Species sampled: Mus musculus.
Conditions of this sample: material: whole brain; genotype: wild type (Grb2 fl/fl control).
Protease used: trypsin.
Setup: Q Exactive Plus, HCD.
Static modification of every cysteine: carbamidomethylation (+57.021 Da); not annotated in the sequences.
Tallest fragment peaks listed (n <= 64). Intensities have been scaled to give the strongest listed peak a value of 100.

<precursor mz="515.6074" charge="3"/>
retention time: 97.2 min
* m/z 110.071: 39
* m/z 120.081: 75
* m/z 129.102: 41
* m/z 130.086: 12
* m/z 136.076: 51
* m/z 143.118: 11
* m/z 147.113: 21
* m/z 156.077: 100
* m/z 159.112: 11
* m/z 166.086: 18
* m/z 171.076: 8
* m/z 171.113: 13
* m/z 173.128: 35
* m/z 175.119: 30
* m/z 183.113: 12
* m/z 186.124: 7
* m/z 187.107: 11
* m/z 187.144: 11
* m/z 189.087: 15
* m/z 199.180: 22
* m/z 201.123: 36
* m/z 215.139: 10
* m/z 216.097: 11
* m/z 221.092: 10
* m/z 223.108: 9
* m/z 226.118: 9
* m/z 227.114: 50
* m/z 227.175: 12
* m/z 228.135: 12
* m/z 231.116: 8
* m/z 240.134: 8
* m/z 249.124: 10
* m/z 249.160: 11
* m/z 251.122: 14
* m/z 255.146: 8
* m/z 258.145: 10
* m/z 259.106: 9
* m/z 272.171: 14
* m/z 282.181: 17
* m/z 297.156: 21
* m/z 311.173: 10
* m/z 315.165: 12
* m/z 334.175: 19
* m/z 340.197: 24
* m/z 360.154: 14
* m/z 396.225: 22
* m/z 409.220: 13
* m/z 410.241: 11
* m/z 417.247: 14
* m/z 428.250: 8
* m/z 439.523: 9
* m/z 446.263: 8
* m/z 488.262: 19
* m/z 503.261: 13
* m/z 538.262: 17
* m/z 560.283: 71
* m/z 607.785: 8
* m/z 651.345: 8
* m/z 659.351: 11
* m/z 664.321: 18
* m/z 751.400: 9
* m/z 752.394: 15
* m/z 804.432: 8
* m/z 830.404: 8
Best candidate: ISVAGVTSGNVGYLAH
Posterior probability: 99%
PTMs: none | Formula: C68H109N19O22 | Theoretical neutral mass: 1543.7995 Da | Bond coverage: 8 of 15 | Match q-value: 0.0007 | Source protein: Aspartate aminotransferase, mitochondrial (Got2, P05202) | Protein's organism: Mus musculus | Cleavage: one end was not made by the enzyme | Order taken from the database: I1-S2, V3-G5, V6-N10
Fragment assignments:
imm. H 110.071
imm. Y 136.076
internal-VA-CO 143.118
y1 156.077
internal-SV-CO 159.112
internal-TS-H2O 171.076
internal-VA 171.113
a2 173.128
b2-H2O 183.113
internal-SV 187.107
internal-TS 189.087
b2 201.123
internal-GY 221.092
y2 227.114
internal-VAG 228.135
internal-SVA-H2O 240.134
internal-SVA 258.145
internal-SGN 259.106
b3-H2O 282.181
internal-SVAG 315.165
internal-GYL 334.175
y3 340.197
internal-TSGN 360.154
b5-H2O 410.241
b5 428.250
y4 503.261
y5 560.283
y6 659.351